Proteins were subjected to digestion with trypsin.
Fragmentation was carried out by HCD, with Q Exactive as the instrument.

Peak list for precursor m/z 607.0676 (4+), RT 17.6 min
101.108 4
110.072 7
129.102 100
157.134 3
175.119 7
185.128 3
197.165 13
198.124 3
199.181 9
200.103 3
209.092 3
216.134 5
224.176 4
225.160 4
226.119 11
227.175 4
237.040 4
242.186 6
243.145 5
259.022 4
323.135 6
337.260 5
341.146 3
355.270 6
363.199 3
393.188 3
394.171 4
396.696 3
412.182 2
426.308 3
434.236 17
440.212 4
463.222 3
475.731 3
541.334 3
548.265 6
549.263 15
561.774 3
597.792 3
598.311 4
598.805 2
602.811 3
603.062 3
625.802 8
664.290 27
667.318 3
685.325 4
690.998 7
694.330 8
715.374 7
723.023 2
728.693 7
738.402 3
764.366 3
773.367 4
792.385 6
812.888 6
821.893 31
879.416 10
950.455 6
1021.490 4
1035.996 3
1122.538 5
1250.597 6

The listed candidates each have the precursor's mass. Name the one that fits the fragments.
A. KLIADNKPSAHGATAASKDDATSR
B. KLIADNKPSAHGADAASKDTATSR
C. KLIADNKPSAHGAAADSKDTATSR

Chosen: A (KLIADNKPSAHGATAASKDDATSR). b and y ions matched to peaks: 30 for A, 20 for B and 20 for C.

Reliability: high, 99%
Identified fragments:
m/z 101.108: a1
m/z 110.072: Imm-H
m/z 157.134: internal IA-CO
m/z 175.119: y1
m/z 185.128: internal IA
m/z 198.124: internal SK-H2O
m/z 199.181: internal LI-CO
m/z 216.134: internal SK
m/z 224.176: b2-H2O
m/z 225.160: b2-NH3
m/z 227.175: internal LI
m/z 242.186: b2
m/z 243.145: internal NK
m/z 337.260: b3-H2O
m/z 355.270: b3
m/z 363.199: y3
m/z 393.188: internal PSAH
m/z 396.696: y7^2
m/z 426.308: b4
m/z 434.236: y4
m/z 440.212: y8^2
m/z 463.222: y14^3
m/z 475.731: y9^2
m/z 541.334: b5
m/z 548.265: y17^3
m/z 549.263: y5
m/z 561.774: y11^2
m/z 602.811: prec-NH3^4
m/z 603.062: prec-NH3^4+i
m/z 625.802: y13^2
m/z 664.290: y6
m/z 667.318: y20^3
m/z 685.325: y14-H2O^2
m/z 690.998: y21^3
m/z 694.330: y14^2
m/z 728.693: y22^3
m/z 738.402: b15^2
m/z 764.366: y16-H2O^2
m/z 773.367: y16^2
m/z 792.385: y7
m/z 812.888: y17-H2O^2
m/z 821.893: y17^2
m/z 879.416: y8
m/z 950.455: y9
m/z 1021.490: y10
m/z 1035.996: y21^2
m/z 1122.538: y11
m/z 1250.597: y13